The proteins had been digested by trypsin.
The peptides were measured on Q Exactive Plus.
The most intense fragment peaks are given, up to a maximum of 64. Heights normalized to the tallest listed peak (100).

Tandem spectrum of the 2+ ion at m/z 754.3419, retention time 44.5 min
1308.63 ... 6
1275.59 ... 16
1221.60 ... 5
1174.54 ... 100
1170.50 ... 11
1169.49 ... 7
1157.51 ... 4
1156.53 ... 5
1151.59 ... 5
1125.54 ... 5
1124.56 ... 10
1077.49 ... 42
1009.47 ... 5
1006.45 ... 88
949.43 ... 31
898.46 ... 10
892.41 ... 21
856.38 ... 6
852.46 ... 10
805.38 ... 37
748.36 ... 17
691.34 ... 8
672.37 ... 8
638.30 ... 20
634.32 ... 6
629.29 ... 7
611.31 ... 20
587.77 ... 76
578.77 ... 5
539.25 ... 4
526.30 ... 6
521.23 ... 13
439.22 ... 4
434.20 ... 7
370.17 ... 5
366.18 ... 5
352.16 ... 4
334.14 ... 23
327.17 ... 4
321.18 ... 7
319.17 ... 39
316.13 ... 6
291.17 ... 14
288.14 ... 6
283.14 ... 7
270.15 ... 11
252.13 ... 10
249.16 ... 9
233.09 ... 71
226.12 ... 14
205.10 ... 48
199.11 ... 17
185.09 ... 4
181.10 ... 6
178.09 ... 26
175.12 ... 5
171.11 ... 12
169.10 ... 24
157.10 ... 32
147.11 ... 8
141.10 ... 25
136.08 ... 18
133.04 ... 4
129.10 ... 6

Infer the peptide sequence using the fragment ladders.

With a charge of 2+, the precursor at m/z 754.3419 amounts to 1506.669 Da as a neutral molecule.

From a start of water plus a proton (19.018), the y ions read from the C-terminal end:
y1 175.12: +156.10 = R
y3 319.17: +144.05 = a gap that could be G + S
y4 434.20: +115.03 = D
y5 521.23: +87.03 = S
y6 634.32: +113.09 = L/I
y7 691.34: +57.02 = G
y8 748.36: +57.02 = G
y9 805.38: +57.02 = G
y10 892.41: +87.03 = S
y11 949.43: +57.02 = G
y12 1006.45: +57.02 = G
y13 1077.49: +71.04 = A
y14 1174.54: +97.05 = P
y15 1275.59: +101.05 = T
Gap from the last y ion to MH+: 232.09 = a gap that could be M + T

b ladder from the N-terminus, baseline proton = 1.007:
b2 233.09: +232.08 = a gap that could be M + T
b3 334.14: +101.05 = T

Together the steps give (232.08 Da)TPAGGSGGGLSD(144.05 Da)R, with each open stretch written as its mass. Read L as L or I.

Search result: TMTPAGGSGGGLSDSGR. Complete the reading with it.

232.08 Da is TM, whose residues add up to 232.088.
144.05 Da is SG, whose residues add up to 144.053.
Its calculated mass is 1506.673 Da, and the precursor gives 1506.669.

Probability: 0.99
Annotation:
141.10 int PA-CO
169.10 int PA
171.11 int GL
175.12 y1
181.10 int TP-H2O
199.11 int TP
205.10 a2
226.12 int PAG
233.09 b2
252.13 int TPA-H2O
270.15 int TPA
283.14 int PAGG
316.13 b3-H2O
319.17 y3
327.17 int TPAG
334.14 b3
370.17 int PAGGS
434.20 y4
521.23 y5
539.25 y13++
578.77 y14-H2O++
587.77 y14++
629.29 y15-H2O++
634.32 y6
638.30 y15++
691.34 y7
748.36 y8
805.38 y9
892.41 y10
949.43 y11
1006.45 y12
1077.49 y13
1156.53 y14-H2O
1157.51 y14-NH3
1174.54 y14
1275.59 y15